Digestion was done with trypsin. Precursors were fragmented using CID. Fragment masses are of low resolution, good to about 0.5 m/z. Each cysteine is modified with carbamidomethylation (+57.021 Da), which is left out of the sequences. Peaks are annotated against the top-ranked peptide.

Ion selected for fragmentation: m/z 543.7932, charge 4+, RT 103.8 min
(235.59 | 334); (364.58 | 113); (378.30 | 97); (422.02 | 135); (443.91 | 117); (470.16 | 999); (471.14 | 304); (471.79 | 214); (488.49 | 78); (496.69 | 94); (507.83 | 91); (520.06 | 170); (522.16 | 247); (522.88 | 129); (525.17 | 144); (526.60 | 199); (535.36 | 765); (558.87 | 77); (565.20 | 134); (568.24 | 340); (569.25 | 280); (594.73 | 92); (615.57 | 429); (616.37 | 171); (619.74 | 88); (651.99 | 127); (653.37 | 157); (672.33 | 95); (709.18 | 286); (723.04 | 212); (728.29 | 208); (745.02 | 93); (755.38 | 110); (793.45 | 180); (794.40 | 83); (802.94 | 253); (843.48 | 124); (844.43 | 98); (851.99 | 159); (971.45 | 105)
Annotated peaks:
470.16	y4
615.57	y10^2+
235.59	y4^2+
471.14	y4 13C
709.18	b12^2+
569.25	y5
522.16	b9^2+
723.04	y12^2+
728.29	b6
793.45	b13-H2O^2+
851.99	b14^2+
565.20	y9^2+
755.38	y6
378.30	y6^2+
507.83	y8^2+
Match: TLWTILDVTDQMWVPVVR
Conf.: high
Could also be: none close
Backbone bonds with an ion: 7 of 17
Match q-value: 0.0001
Precursor neutral mass: 2171.144 Da